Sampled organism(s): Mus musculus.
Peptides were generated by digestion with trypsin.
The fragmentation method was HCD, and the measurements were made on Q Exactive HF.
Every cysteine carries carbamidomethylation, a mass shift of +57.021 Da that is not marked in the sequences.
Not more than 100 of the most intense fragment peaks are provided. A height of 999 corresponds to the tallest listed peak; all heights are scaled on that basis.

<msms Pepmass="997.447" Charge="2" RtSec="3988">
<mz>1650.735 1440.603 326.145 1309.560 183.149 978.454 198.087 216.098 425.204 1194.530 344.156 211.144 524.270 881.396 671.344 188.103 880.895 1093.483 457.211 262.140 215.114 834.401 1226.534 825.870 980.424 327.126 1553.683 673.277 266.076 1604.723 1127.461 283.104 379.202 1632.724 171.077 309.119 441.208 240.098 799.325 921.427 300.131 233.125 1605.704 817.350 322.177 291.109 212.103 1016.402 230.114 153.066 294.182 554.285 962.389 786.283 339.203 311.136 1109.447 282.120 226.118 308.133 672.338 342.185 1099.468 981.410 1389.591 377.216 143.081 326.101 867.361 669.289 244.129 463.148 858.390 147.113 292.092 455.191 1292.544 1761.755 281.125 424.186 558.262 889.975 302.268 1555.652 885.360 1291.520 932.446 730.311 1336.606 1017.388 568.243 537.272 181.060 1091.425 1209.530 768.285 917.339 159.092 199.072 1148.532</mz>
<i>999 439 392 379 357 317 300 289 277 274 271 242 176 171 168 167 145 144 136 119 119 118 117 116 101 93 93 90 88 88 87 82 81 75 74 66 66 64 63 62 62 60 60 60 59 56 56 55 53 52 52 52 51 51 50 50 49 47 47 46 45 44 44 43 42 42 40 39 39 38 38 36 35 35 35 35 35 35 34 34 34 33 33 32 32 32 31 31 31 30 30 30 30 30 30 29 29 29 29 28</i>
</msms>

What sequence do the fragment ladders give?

Since the precursor at m/z 997.447 has charge 2+, its neutral mass is 1992.879 Da.

y ladder, starting at 19.018 for water plus a proton, read from the C-terminus:
y1 147.113: +128.095 = K
y2 262.140: +115.027 = perhaps D
y3 425.204: +163.064 = Y
y4 524.270: +99.066 = V
y5 671.344: +147.074 = F
y6 834.401: +163.057 = Y
y7 921.427: +87.026 = S
y8 978.454: +57.027 = G
y9 1093.483: +115.029 = D
y10 1194.530: +101.047 = T
y11 1309.560: +115.030 = D
y12 1440.603: +131.043 = M
y13 1553.683: +113.080 = L/I
y14 1650.735: +97.052 = P
Final y -> MH+: 343.15 = a gap (residues unknown)

The b series is read from the N-terminus and starts from a proton (1.007):
b2 216.098: +215.091 = a gap (could be N + T, or Q + S, in either order)
b3 344.156: +128.058 = Q
b4 441.208: +97.052 = P

Putting the steps together: <215.091>QPLMDTDGSYFVY<115.027>K. This is not a full sequence. I and L are not distinguished.

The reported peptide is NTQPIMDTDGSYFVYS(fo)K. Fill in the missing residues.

Gap 215.091 -> NT (215.091)
Gap 115.027 -> S(fo) (115.027)
Its calculated mass is 1992.878 Da, and the precursor gives 1992.879.

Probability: 0.90
Matched peaks: y14 at 1650.735 | y12 at 1440.603 | b3-H2O at 326.145 | y11 at 1309.560 | internal PI-CO at 183.149 | y8 at 978.454 | b2-H2O at 198.087 | b2 at 216.098 | y3 at 425.204 | y10 at 1194.530 | b3 at 344.156 | internal PI at 211.144 | y4 at 524.270 | y15-H2O^2+ iso1 at 881.396 | y5 at 671.344 | a2 at 188.103 | y15-H2O^2+ at 880.895 | y9 at 1093.483 | internal PIMD at 457.211 | y2 at 262.140 | y6 at 834.401 | y14^2+ at 825.870 | b3-NH3 at 327.126 | y13 at 1553.683 | y14-H2O at 1632.724 | b4 at 441.208 | y7 at 921.427 | y14-NH3^2+ at 817.350 | internal TQ-H2O at 212.103 | internal TQ at 230.114 | internal QPI at 339.203 | internal QP at 226.118 | internal PIM at 342.185 | y2-H2O at 244.129 | internal MDTD at 463.148 | y1 at 147.113 | internal GSYF at 455.191 | y15-NH3 at 1761.755 | b4-NH3 at 424.186 | internal PIMDT at 558.262 | b2-NH3 at 199.072